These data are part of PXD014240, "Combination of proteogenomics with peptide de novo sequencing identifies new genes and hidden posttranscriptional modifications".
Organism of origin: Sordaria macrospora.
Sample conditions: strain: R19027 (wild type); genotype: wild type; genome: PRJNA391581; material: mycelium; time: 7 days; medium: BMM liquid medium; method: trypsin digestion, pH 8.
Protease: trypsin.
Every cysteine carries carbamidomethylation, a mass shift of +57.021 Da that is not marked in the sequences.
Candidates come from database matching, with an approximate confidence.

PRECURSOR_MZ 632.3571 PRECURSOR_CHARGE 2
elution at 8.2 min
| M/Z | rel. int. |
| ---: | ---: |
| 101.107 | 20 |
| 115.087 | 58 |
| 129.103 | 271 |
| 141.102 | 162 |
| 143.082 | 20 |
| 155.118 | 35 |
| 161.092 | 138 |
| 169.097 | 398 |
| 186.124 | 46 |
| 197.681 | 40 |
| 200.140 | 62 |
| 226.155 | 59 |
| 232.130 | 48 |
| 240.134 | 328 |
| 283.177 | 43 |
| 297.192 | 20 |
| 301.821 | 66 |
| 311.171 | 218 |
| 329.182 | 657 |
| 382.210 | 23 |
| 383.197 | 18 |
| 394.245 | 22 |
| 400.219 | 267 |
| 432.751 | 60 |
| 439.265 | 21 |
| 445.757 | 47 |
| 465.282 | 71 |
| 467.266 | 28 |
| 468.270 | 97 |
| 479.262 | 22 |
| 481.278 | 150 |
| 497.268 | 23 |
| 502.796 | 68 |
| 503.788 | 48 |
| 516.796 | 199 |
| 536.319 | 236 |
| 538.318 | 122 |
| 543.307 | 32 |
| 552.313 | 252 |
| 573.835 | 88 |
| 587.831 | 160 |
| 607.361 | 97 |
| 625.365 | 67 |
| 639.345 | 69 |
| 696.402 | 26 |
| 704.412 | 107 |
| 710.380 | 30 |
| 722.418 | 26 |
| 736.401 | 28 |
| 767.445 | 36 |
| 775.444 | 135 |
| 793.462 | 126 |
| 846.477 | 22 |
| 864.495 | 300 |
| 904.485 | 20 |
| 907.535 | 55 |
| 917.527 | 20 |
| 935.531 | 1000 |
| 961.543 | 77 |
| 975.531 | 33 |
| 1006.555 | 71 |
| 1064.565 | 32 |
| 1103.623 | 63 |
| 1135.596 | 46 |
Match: KAEAPKPAAAPAAA
P(correct): 0.99
Error: +1.1 ppm
Explained intensity: 80%
Bond coverage: 12 of 13
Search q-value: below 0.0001
Protein: Uncharacterized protein (SMACR_02671, A0A8S9A356)
Taxon: Sordaria macrospora
Peptide ends: one end was not made by the enzyme
Order not shown by the fragments: K1-A2
Labelled peaks: 161.092 y_2; 232.130 y_3; 639.345 y_8; 767.445 y_9; 1064.565 y_12; 200.140 b_2; 329.182 b_3; 400.219 b_4; 497.268 b_5; 625.365 b_6; 722.418 b_7; 793.462 b_8; 864.495 b_9; 432.751 b_9++; 935.531 b_10; 468.270 b_10++; 516.796 b_11++; 1103.623 b_12; 552.313 b_12++; 587.831 b_13++; 143.082 y_2-H2O; 311.171 b_3-H2O; 382.210 b_4-H2O; 383.197 b_4-NH3; 479.262 b_5-H2O; 607.361 b_6-H2O; 704.412 b_7-H2O; 775.444 b_8-H2O; 846.477 b_9-H2O; 917.527 b_10-H2O; 543.307 b_12-H2O++; 101.107 a_1; 907.535 a_10; 141.102 int(AP-CO); 169.097 int(AP); 226.155 int(PK); 240.134 int(PAA); 297.192 int(APK); 394.245 int(APKP); 465.282 int(PKPAA); 536.319 int(PKPAAA)